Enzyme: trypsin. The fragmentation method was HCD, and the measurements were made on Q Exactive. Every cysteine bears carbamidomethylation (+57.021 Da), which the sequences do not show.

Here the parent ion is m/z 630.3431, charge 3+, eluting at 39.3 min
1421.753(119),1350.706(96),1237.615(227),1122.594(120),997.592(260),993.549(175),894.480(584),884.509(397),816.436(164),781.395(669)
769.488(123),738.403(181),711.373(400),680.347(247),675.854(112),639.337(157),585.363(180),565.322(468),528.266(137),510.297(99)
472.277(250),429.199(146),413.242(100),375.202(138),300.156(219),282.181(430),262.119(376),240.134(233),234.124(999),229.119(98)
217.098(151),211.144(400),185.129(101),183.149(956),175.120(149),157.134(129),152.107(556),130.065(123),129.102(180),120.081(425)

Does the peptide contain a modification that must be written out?
Yes, the peptide bears crotonylation on K16.

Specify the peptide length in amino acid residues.
Length: 17 residues.

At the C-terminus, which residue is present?
Arginine, R.

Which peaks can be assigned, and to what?
175.120 y1 +R; 565.322 y4 +GHK[Crotonyl]; 680.347 y5 +D; 781.395 y6 +T; 894.480 y7 +I; 993.549 y8 +V; 1122.594 y9 +E; 1237.615 y10 +D; 1350.706 y11 +L; 675.854 y11^2; 1421.753 y12 +A; 711.373 y12^2; 816.436 y14^2 +PI; 240.134 b3-H2O; 282.181 internal PIA; 300.156 internal ALD; 413.242 internal IALD; 429.199 internal ALDE; 510.297 internal PIALD; 639.337 internal PIALDE

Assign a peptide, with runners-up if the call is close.
GSLPIALDEVITDGHK[Crotonyl]R
Confidence: 99%

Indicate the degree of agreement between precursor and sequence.
A theoretical m/z of 630.3424 puts the error at +1.1 ppm.